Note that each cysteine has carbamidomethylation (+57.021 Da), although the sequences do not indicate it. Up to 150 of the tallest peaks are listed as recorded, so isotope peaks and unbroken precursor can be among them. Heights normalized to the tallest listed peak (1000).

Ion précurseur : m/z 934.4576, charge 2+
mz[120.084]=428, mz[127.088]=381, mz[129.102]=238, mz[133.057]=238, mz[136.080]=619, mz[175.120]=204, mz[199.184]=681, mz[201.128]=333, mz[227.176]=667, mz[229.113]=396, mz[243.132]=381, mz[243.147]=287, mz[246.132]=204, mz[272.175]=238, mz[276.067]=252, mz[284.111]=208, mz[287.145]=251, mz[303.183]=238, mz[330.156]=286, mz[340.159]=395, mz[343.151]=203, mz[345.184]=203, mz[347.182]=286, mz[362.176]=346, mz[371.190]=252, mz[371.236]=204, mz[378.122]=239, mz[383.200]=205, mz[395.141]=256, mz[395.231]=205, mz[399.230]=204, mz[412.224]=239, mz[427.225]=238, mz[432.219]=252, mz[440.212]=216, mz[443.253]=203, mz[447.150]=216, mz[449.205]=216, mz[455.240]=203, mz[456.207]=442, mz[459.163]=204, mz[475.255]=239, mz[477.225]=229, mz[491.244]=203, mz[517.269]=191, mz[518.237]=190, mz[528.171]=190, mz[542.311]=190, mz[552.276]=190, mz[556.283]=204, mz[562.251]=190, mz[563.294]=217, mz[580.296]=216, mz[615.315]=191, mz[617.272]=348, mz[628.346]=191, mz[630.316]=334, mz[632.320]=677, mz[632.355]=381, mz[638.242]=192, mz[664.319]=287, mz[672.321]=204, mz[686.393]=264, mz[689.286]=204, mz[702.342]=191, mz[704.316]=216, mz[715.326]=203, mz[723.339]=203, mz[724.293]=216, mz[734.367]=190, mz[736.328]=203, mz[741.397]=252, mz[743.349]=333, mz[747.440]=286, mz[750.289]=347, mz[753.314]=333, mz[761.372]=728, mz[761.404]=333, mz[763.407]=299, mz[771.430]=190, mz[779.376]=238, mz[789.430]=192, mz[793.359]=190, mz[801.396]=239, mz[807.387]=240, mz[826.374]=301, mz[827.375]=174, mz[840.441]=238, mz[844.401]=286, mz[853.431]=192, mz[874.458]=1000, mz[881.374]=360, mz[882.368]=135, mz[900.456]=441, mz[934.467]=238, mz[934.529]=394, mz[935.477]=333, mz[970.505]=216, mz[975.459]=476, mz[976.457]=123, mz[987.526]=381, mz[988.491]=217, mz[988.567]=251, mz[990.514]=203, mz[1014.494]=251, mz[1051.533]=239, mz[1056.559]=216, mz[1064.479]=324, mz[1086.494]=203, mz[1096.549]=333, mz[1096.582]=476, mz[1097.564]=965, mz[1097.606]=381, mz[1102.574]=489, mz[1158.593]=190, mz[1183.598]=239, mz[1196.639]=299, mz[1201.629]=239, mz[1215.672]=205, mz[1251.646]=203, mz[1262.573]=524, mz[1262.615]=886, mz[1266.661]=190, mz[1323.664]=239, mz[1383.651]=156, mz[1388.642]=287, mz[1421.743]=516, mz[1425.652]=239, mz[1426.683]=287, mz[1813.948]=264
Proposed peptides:
1. LIESYCDLLESLEQR [0.99]
Mods: only the fixed ones
Calculated mass: 1866.9033 Da
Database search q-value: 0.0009
From protein: BRO1 domain-containing protein (TASK_LOCUS7759, A0A0R3WAZ0)
Location: 64-78
Order not shown by the fragments: E3-S4, E10-L12
Peak labels:
175.120: y1
199.184: a2
227.176: b2
303.183: y2
432.219: y3
443.253: b4
615.315: y5-NH3
761.372: y6
874.458: y7
881.374: b7
934.467: parent(2+)
970.505: y8-NH3
1102.574: y9
1262.615: y10
1425.652: y11

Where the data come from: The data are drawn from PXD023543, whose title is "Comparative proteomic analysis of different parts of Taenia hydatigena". Sampled organism(s): Taenia hydatigena. The protease here was trypsin. Instrument used: TripleTOF 5600.